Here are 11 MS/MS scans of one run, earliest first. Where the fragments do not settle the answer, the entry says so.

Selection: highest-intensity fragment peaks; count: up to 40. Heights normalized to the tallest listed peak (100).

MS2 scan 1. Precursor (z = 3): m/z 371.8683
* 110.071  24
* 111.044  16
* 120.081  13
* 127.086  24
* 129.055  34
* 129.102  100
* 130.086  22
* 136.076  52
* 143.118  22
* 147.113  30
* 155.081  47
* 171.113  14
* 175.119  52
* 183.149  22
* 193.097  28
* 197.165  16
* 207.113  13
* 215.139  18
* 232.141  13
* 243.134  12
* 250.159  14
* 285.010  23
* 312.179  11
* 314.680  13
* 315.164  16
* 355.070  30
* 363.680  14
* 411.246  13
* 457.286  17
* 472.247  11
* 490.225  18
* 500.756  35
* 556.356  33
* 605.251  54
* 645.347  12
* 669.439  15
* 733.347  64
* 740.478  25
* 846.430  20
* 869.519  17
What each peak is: {"175.119": "y1 +R", "232.141": "y2 +G", "490.225": "y4 +EE", "605.251": "y5 +D", "733.347": "y6 +K", "846.430": "y7 +I", "472.247": "y8(2+) +P", "315.164": "y8(3+)", "500.756": "y9(2+) +G", "171.113": "b2 +IG", "143.118": "a2"}
Candidate: IGPIKDEEGR
Conf.: high, 99%
Modified residues: none
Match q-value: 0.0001
Organism: Dehalobacter restrictus
Stretches of unproven order: none
Likely interfering peptide: KIEAIVRPGK (3+, m/z 370.90): y1 147.113, y4 457.286, y5 556.356, y6 669.439, y7 740.478, y8 869.519

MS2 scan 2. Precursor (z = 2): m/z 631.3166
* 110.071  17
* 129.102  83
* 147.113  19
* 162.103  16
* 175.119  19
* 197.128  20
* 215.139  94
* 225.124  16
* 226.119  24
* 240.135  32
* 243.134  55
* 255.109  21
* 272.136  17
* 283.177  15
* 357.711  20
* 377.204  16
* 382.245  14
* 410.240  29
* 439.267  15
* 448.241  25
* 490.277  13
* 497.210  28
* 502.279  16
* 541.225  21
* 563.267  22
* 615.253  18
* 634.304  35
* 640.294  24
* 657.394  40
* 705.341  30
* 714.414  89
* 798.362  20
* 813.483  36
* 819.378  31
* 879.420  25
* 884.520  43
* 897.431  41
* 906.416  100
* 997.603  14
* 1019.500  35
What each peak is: {"147.113": "y1 +K", "377.204": "y3 +TE", "448.241": "y4 +A", "563.267": "y5 +D", "634.304": "y6 +A", "705.341": "y7 +A", "819.378": "y8 +N", "906.416": "y9 +S", "1019.500": "y10 +I", "243.134": "b2 +EL", "129.102": "y1-18", "225.124": "b2-18", "215.139": "a2"}
Candidate: ELISNAADATEK
Conf.: high, 99%
Modified residues: none
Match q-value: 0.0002
Organism: Dehalobacter restrictus
Stretches of unproven order: E1-L2, T10-E11
Likely interfering peptide: EKPQEGEVIAVGPGKVEK (3+, m/z 632.01): y6 657.394, y7 714.414, b7 798.362, y8 813.483, y9 884.520, b8 897.431, y10 997.603

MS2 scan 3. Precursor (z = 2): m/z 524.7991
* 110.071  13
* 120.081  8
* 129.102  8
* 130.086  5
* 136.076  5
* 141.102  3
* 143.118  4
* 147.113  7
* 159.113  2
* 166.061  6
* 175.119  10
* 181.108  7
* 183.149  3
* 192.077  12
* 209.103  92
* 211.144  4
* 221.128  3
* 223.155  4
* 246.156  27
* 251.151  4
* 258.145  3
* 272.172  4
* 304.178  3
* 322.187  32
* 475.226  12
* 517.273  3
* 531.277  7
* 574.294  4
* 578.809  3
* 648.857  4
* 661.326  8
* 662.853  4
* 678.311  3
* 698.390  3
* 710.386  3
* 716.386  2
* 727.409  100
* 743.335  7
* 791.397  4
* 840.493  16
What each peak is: {"175.119": "y1 +R", "246.156": "y2 +A", "517.273": "y5 +VGD", "727.409": "y7 +PI", "840.493": "y8 +I", "209.103": "b2 +AH", "322.187": "b3 +I", "710.386": "y7-17", "304.178": "b3-18", "181.108": "a2", "183.149": "internal IP-28", "211.144": "internal IP", "223.155": "internal HI-28", "251.151": "internal HI", "110.071": "immonium H"}
Candidate: AHIPIVGDAR
Conf.: high, 99%
Modified residues: none
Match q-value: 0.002
Organism: Dehalobacter restrictus
Stretches of unproven order: A1-H2, P4-I5, V6-D8
Likely interfering peptide: TFEHIDPASVGNER (3+, m/z 524.59): y4 475.226, y5 574.294, y6 661.326, b6 743.335

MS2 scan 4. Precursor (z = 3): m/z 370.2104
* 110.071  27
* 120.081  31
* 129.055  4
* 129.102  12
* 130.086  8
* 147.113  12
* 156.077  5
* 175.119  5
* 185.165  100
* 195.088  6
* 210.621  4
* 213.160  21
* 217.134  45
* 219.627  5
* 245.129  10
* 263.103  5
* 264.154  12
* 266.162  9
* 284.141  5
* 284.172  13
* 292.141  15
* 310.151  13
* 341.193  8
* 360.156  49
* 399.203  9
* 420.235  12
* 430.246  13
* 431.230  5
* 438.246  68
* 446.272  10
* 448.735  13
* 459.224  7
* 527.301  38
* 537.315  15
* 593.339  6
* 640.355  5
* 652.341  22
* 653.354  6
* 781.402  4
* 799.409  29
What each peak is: {"147.113": "y1 +K", "284.172": "y2 +H", "341.193": "y3 +G", "438.246": "y4 +P", "219.627": "y4(2+)", "537.315": "y5 +V", "652.341": "y6 +D", "799.409": "y7 +F", "448.735": "y8(2+) +P", "213.160": "b2 +IV", "129.102": "y1-18", "130.086": "y1-17", "266.162": "y2-18", "420.235": "y4-18", "781.402": "y7-18", "185.165": "a2", "195.088": "internal GH", "217.134": "internal PF-28", "245.129": "internal PF", "263.103": "internal FD", "292.141": "internal PGH", "360.156": "internal PFD", "459.224": "internal VPFD", "110.071": "immonium H", "120.081": "immonium F"}
Candidate: IVPFDVPGHK
Conf.: high, 99%
Modified residues: none
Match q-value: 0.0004
Organism: Dehalobacter restrictus
Stretches of unproven order: I1-V2

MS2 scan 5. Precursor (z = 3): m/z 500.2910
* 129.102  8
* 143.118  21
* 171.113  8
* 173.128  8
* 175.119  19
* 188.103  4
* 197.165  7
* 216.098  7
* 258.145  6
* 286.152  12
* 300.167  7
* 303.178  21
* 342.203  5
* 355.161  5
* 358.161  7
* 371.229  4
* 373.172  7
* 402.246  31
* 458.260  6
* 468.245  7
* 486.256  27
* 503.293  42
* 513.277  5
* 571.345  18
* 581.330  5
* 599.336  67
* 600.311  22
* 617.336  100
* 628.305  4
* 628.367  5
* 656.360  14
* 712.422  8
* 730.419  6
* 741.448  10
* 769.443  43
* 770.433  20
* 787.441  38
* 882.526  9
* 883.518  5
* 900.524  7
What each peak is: {"175.119": "y1 +R", "303.178": "y2 +Q", "402.246": "y3 +V", "503.293": "y4 +T", "617.336": "y5 +N", "730.419": "y6 +I", "787.441": "y7 +G", "900.524": "y8 +L", "258.145": "b2 +KE", "373.172": "b3 +D", "486.256": "b4 +L", "599.336": "b5 +I", "712.422": "b6 +L", "769.443": "b7 +G", "882.526": "b8 +I", "286.152": "y2-17", "600.311": "y5-17", "300.167": "y5-18(2+)", "355.161": "b3-18", "468.245": "b4-18", "581.330": "b5-18", "458.260": "a4", "571.345": "a5", "741.448": "a7", "143.118": "internal LG-28", "171.113": "internal LG", "188.103": "internal NT-28", "216.098": "internal NT", "342.203": "internal DLI", "358.161": "internal EDL"}
Candidate: KEDLILGINTVQR
Conf.: high, 99%
Modified residues: none
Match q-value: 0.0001
Organism: Dehalobacter restrictus
Stretches of unproven order: K1-E2

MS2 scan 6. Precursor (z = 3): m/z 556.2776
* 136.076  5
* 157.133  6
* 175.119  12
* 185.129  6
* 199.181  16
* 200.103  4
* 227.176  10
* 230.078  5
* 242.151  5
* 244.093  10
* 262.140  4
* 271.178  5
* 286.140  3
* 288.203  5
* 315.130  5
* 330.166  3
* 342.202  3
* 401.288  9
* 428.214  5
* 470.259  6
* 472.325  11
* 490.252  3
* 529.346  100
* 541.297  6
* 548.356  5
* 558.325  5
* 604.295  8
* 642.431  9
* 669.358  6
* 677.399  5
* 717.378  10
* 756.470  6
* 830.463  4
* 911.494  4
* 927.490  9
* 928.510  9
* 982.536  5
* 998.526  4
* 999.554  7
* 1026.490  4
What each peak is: {"262.140": "y2 +DK", "490.252": "y4 +DL", "604.295": "y5 +N", "717.378": "y6 +L", "830.463": "y7 +L", "330.166": "b3 +ITD", "136.076": "immonium Y"}
Candidate: ITDYSEQLLNDLDK
Conf.: fairly high, 90%
Modified residues: none
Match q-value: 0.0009
Organism: Dehalobacter restrictus
Stretches of unproven order: I1-D3, Y4-Q7, D11-L12, D13-K14
Likely interfering peptide: LLDQAQAGDNIGALLR (3+, m/z 556.64): y1 175.119, b2 227.176, y2 288.203, b3 342.202, y3 401.288, b4 470.259, y4 472.325, y5 529.346, b5 541.297, y6 642.431, b6 669.358, y7 756.470, y10 999.554, b10 1026.490

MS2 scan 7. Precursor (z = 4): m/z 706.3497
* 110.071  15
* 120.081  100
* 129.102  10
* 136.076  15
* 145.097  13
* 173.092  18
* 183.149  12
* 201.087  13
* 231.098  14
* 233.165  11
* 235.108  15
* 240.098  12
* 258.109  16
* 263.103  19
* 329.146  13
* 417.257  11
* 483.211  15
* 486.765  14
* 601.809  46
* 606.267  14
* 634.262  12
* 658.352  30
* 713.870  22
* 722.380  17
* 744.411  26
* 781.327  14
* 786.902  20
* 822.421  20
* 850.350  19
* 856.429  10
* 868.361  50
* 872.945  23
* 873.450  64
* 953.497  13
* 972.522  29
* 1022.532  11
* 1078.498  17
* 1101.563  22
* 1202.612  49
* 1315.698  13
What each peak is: {"417.257": "y3 +NRK", "744.411": "y6 +NNV", "873.450": "y7 +E", "972.522": "y8 +V", "486.765": "y8(2+)", "1101.563": "y9 +E", "1202.612": "y10 +T", "601.809": "y10(2+)", "1315.698": "y11 +I", "658.352": "y11(2+)", "722.380": "y12(2+) +Q", "786.902": "y13(2+) +E", "822.421": "y14(2+) +A", "872.945": "y15(2+) +T", "263.103": "b2 +FD", "634.262": "b5 +FSH", "781.327": "b6 +F", "868.361": "b7 +S", "483.211": "b8(2+) +P", "1078.498": "b9 +L", "129.102": "y1-18", "856.429": "y7-17", "713.870": "y12-17(2+)", "850.350": "b7-18", "235.108": "a2", "606.267": "a5", "145.097": "internal TA-28", "173.092": "internal TA", "201.087": "internal AE", "231.098": "internal TE", "240.098": "internal EQ-18", "258.109": "internal EQ", "329.146": "internal AEQ", "110.071": "immonium H", "120.081": "immonium F"}
Candidate: FDFSHFSPLTAEQITEVENNVNRK
Conf.: high, 99%
Modified residues: none
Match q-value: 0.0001
Organism: Dehalobacter restrictus
Stretches of unproven order: F1-D2, F3-H5, N19-V21, N22-K24

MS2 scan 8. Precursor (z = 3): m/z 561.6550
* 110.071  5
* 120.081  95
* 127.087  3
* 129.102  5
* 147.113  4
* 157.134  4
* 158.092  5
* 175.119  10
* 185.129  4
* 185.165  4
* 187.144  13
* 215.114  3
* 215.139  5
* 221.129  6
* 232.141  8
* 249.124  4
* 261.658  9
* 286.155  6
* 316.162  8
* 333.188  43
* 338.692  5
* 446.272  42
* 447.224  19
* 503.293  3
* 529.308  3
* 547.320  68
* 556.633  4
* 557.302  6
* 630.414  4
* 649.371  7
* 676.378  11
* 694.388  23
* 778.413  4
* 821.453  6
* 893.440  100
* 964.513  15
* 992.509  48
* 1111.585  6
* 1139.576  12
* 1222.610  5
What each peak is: {"147.113": "y1 +K", "630.414": "y6", "529.308": "y11(2+)", "286.155": "b2 +VW", "129.102": "y1-18", "1111.585": "y12-17"}
Candidate: VWLVGAGPSDAGLLTVK
Conf.: fairly high, 90%
Modified residues: none
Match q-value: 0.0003
Organism: Dehalobacter restrictus
Stretches of unproven order: V1-W2, L3-A6, G7-A11, G12-V16

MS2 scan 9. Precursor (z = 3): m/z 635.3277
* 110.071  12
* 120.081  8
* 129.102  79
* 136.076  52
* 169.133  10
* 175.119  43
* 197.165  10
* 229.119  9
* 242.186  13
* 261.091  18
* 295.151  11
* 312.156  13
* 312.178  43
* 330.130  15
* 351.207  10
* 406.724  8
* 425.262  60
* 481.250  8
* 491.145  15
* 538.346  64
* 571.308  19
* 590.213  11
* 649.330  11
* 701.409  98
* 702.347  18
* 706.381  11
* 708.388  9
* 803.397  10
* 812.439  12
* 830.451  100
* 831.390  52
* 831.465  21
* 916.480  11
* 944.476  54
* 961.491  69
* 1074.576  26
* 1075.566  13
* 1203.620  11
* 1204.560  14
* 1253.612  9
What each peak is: {"708.388": "y6", "129.102": "y1-18", "649.330": "b6-18", "110.071": "immonium H", "120.081": "immonium F"}
Candidate: HSVELTPMGMIVVSEFK
Conf.: low, 60%

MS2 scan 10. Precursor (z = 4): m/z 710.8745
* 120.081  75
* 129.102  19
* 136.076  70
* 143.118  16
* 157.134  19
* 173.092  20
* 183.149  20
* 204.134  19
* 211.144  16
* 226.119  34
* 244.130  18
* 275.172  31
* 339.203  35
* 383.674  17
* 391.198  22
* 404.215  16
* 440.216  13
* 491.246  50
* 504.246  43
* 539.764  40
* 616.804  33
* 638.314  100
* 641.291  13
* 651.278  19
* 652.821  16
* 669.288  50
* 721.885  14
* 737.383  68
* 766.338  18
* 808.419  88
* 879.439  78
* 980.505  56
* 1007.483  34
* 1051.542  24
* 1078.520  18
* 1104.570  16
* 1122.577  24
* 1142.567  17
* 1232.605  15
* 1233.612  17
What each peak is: {"737.383": "y21(3+)", "440.216": "b5-17", "157.134": "a2"}
Candidate: AISNASSAISLVQTAEGALSESHSILQR
Conf.: low, 60%

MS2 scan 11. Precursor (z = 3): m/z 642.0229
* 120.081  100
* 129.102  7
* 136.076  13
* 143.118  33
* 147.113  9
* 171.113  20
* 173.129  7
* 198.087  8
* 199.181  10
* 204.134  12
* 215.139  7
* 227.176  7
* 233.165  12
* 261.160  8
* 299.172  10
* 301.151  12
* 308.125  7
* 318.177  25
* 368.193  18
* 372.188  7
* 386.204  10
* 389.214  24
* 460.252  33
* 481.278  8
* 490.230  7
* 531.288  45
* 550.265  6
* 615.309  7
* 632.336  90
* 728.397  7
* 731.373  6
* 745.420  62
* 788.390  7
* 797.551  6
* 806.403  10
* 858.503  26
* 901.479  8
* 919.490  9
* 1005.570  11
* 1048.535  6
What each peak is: {"147.113": "y1 +K", "204.134": "y2 +G", "318.177": "y3 +N", "389.214": "y4 +A", "460.252": "y5 +A", "531.288": "y6 +A", "632.336": "y7 +T", "745.420": "y8 +I", "858.503": "y9 +I", "1005.570": "y10 +F", "171.113": "b2 +AV", "299.172": "b3 +Q", "386.204": "b4 +S", "806.403": "b8", "919.490": "b9 +L", "129.102": "y1-18", "301.151": "y3-17", "372.188": "y4-17", "615.309": "y7-17", "728.397": "y8-17", "368.193": "b4-18", "481.278": "b5-18", "731.373": "b7-18", "788.390": "b8-18", "901.479": "b9-18", "143.118": "a2", "199.181": "internal II-28", "215.139": "internal IT", "227.176": "internal II", "233.165": "internal LF-28", "261.160": "internal LF", "308.125": "internal SYG", "120.081": "immonium F", "136.076": "immonium Y"}
Candidate: AVQSISYGLFIITAAANGK
Conf.: high, 99%
Modified residues: none
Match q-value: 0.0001
Organism: Dehalobacter restrictus
Stretches of unproven order: A1-V2, I5-G8

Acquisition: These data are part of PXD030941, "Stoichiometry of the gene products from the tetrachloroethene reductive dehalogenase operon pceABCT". Taxon: Dehalobacter restrictus. Protease: trypsin. The instrument in this experiment was Orbitrap Exploris 480; ions were fragmented by HCD.